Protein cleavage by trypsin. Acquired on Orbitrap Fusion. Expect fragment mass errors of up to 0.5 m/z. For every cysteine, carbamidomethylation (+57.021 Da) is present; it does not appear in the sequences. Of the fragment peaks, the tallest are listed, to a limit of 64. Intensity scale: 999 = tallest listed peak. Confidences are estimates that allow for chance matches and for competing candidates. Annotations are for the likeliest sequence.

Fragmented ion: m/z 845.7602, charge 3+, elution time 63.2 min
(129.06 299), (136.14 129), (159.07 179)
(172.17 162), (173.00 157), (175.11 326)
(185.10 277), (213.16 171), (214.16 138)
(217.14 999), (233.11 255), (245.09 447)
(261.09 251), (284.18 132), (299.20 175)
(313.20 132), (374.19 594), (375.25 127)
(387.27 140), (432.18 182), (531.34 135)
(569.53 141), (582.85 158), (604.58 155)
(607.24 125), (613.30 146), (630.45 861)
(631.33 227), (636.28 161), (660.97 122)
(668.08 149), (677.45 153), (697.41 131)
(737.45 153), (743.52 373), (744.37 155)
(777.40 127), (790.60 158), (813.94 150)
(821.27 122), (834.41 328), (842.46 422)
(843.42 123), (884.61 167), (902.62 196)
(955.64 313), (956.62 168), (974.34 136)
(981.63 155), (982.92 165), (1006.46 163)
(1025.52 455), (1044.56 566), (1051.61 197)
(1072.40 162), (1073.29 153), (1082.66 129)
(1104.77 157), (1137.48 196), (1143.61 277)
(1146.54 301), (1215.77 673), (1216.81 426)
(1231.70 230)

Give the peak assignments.
175.11,y1 +R
630.45,y5
743.52,y6 +L
842.46,y7 +V
955.64,y8 +L
1215.77,y10 +PY
834.41,y15^2
902.62,y16^2 +H
981.63,y18^2 +GT
1146.54,y21^2 +ELS
245.09,b2 +MI
374.19,b3 +E
660.97,b13^2
387.27,y3-NH3
217.14,a2
613.30,b6-H2O or y5-NH3
136.14,imm(Y)
375.25,b3 13C
744.37,y6 13C
843.42,y7 13C
956.62,y8 13C
1216.81,y10 13C

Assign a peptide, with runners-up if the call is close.
1. MIELSGTHADGAHPYLVLPEQTR	0.99

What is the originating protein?
Luciferase-like domain-containing protein (MSMEI_0725, I7F6J0), residues 159 to 181.

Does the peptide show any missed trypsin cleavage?
Zero missed sites.